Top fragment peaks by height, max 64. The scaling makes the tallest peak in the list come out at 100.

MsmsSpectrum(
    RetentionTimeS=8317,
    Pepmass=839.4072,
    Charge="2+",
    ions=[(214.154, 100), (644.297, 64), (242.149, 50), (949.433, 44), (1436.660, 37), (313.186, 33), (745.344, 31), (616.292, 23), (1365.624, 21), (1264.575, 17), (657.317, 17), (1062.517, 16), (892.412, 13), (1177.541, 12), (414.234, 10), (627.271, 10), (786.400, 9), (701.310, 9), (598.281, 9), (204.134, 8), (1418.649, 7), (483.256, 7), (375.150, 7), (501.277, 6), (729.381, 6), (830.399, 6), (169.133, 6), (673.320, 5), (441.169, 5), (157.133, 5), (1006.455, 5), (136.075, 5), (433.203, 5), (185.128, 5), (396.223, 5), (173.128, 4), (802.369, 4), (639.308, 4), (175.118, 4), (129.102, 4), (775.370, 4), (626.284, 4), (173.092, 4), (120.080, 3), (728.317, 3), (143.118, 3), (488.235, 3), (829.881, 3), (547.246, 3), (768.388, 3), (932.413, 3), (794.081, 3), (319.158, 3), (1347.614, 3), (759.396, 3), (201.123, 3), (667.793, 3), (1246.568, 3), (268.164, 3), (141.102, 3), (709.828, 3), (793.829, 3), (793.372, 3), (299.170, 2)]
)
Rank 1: (+57.02)-AIATSDLGFTPNNDGK
Match confidence: leaning
Peaks accounted for:
120.080 F immonium
129.102 y1-H2O
157.133 internal-IA-CO
173.092 internal-AT
185.128 internal-IA
204.134 y2
214.154 a2
242.149 b2
313.186 b3
319.158 y3
375.150 internal-ATSD
396.223 b4-H2O
414.234 b4
433.203 y4
441.169 internal-PNND
483.256 b5-H2O
547.246 y5
598.281 b6-H2O
616.292 b6
626.284 y6-H2O
627.271 y6-NH3
644.297 y6
709.828 y14-H2O++
728.317 y7-NH3
729.381 b7
745.344 y7
768.388 b8-H2O
775.370 y15++
786.400 b8
830.399 precursor-H2O++
892.412 y8
932.413 y9-NH3
949.433 y9
1062.517 y10
1177.541 y11
1246.568 y12-H2O
1264.575 y12
1347.614 y13-H2O
1365.624 y13
1418.649 y14-H2O
1436.660 y14

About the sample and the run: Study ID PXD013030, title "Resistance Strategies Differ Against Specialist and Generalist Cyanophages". Recorded for this sample: organism: Synechococcus; treatment: cyanophage infection. enzyme=trypsin. Acquired on Q Exactive with HCD.